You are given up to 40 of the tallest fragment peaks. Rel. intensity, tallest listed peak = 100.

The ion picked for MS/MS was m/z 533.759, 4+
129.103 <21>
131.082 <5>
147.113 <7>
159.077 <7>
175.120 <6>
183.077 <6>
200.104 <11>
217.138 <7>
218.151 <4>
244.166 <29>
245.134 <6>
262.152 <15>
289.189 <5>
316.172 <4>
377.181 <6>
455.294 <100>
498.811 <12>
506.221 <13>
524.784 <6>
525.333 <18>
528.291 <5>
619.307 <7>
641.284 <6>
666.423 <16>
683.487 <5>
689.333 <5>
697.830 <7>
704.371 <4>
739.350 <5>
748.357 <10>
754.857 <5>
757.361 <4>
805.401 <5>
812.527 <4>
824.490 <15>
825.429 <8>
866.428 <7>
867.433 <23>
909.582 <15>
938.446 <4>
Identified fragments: 175.120: y(1); 262.152: y(2); 377.181: y(3); 506.221: y(4); 619.307: y(5); 689.333: y(12)^2; 754.857: y(13)^2; 757.361: b(14)^2; 641.284: b(12)-H2O^2; 697.830: b(13)-H2O^2; 748.357: b(14)-H2O^2
Peptide: EKGHTAMSERGDLTLEDSR
Confidence in the match: 90%
Alternatives: none in contention
Modifications: none
Calculated mass: 2130.9964 Da
Matched intensity: 19%
Backbone bonds with an ion: 7 of 18
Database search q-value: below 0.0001
Taxon: Nitratidesulfovibrio vulgaris
Neutral mass: 2131.007 Da
Stretches of unproven order: E1-A6, S8-T14

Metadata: The study covers Nitratidesulfovibrio vulgaris str. Hildenborough and Methanococcus maripaludis S2. Conditions of this sample: material: whole cells; medium: CCMA medium, anaerobic, 37 °C; time: stationary phase. Peptides were generated by digestion with trypsin. Tandem mass spectra were obtained on Orbitrap Exploris 480 by means of HCD fragmentation.